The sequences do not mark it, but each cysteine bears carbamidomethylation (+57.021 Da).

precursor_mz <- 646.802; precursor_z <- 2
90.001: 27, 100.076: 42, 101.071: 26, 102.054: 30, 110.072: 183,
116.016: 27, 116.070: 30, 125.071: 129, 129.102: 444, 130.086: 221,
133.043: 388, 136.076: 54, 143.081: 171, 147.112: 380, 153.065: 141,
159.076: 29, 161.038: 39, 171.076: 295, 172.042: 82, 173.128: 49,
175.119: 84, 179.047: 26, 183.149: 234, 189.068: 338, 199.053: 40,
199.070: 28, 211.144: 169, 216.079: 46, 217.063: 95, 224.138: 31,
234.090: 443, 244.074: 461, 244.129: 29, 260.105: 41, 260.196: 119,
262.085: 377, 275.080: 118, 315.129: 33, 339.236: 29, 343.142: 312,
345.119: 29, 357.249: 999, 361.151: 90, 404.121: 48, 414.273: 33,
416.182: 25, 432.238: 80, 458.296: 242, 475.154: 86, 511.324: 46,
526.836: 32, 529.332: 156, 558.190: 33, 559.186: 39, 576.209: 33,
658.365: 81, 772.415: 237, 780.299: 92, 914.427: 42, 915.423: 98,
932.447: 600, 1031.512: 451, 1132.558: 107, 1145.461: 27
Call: CTVCNEATPIK - 0.99
Mods: only the fixed ones
Elemental formula: C52H89N15O19S2
Calculated monoisotopic mass: 1291.5901 Da
Explained intensity: 72%
Precursor neutral mass: 1291.589 Da
Peak identities: {"y1": 147.112, "y2": 260.196, "y3": 357.249, "y4": 458.296, "y5": 529.332, "y7": 772.415, "y8": 932.447, "y9": 1031.512, "y10": 1132.558, "b2": 262.085, "b3": 361.151, "y1-H2O": 129.102, "y1-NH3": 130.086, "y3-H2O": 339.236, "y5-H2O": 511.324, "y8-H2O": 914.427, "y8-NH3": 915.423, "b2-H2O": 244.074, "b3-H2O": 343.142, "a1": 133.043, "a2": 234.090, "PI-CO internal": 183.149, "PI internal": 211.144, "VC internal": 260.105, "CN internal": 275.080, "NEA internal": 315.129, "CNE internal": 404.121, "Imm-E": 102.054}

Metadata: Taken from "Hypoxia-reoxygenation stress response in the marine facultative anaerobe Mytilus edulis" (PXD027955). The material is from Mytilus edulis. The sample: material: digestive gland mitochondria; extract: phosphoprotein enrichment; treatment: normoxic control. The enzyme used for digestion was trypsin. Source instrument: Q Exactive.